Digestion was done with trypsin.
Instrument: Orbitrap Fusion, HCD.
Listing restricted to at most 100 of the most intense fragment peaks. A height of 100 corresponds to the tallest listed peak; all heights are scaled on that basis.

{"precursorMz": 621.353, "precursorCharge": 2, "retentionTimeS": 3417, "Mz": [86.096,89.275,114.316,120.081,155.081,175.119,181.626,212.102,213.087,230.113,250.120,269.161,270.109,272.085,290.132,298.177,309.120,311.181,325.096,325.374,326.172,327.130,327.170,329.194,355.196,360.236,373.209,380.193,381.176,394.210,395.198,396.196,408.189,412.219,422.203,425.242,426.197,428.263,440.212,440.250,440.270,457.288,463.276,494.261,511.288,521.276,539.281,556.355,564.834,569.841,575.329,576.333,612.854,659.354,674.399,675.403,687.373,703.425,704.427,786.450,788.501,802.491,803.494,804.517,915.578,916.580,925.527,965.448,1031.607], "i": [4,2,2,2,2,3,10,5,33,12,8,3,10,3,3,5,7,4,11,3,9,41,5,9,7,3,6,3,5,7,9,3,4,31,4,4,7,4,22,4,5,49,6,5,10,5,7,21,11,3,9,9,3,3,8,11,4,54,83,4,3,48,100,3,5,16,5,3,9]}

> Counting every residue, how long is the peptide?
12 residues long.

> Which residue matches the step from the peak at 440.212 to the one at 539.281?
The two peaks differ by 99.069; this matches valine (V), residue mass 99.068.

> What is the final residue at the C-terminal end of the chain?
That is lysine (K).

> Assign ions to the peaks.
360.236 [y3], 457.288 [y4], 556.355 [y5], 703.425 [y6], 802.491 [y7], 915.578 [y8], 212.102 [b3], 327.130 [b4], 440.212 [b5], 539.281 [b6], 309.120 [b4-H2O], 422.203 [b5-H2O], 521.276 [b6-H2O], 412.219 [a5], 511.288 [a6], 270.109 [int(GPD)], 311.181 [int(PGR)], 326.172 [int(PDI)], 425.242 [int(PDIV)], 86.096 [imm. L/I], 120.081 [imm. F]

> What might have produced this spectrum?
GGPDIVFVPGRK
Estimated probability: 99%

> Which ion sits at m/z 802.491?
mz=802.491; ion=y7; description=the last 7 residues (VFVPGRK), charge 1+

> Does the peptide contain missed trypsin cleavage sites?
1; cleavage was missed after R11.

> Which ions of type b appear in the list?
b3, b4, b5 and b6.